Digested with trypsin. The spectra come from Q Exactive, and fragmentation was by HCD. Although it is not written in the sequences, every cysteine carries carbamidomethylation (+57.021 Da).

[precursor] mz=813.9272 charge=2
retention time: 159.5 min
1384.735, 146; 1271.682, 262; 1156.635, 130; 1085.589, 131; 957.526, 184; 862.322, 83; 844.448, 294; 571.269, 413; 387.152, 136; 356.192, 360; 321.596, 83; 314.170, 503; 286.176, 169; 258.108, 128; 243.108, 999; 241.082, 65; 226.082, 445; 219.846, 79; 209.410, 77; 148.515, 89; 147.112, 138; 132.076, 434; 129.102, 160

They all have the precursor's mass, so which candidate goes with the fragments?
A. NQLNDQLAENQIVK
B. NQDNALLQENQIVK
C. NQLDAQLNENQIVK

The answer is C, NQLDAQLNENQIVK. How many b and y ions does each candidate match? 5 for A, 3 for B and 8 for C.

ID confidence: very strong
Peak identities:
129.102	y1-18
147.112	y1
226.082	b2-17
243.108	b2
356.192	b3
844.448	y7
957.526	y8
1085.589	y9
1156.635	y10
1384.735	y12